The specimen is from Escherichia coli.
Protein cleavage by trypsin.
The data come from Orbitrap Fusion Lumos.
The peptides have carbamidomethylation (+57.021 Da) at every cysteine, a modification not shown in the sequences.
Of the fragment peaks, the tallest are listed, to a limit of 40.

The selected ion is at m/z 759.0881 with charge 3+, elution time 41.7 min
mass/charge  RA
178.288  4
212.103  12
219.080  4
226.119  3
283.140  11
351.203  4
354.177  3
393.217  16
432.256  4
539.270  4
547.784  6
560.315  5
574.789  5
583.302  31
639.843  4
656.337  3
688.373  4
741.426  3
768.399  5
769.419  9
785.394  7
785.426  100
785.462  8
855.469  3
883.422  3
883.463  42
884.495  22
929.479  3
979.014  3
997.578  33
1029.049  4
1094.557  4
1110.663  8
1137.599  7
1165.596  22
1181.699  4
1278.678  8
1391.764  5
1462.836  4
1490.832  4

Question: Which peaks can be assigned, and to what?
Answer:
y4: 432.256
y5: 560.315
y6: 688.373
y7: 785.426
y7(2+): 393.217
y8: 884.495
y9: 997.578
y10: 1110.663
y11: 1181.699
b6: 656.337
b7: 769.419
b8: 883.463
b10: 1094.557
b10(2+): 547.784
b11: 1165.596
b11(2+): 583.302
b12: 1278.678
b12(2+): 639.843
b13: 1391.764
b14: 1490.832
y7-NH3: 768.399
b10-NH3(2+): 539.270
b11-NH3(2+): 574.789
a7: 741.426
a8: 855.469
a11: 1137.599
a14: 1462.836
NP internal: 212.103
PQ internal: 226.119
PNA internal: 283.140
PQQ internal: 354.177

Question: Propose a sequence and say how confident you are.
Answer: ARLEEGLNPNAILVPQQGVTR
Match probability: 99%

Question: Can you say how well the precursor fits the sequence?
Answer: m/z calculated: 759.0888. Resulting error: -0.9 ppm.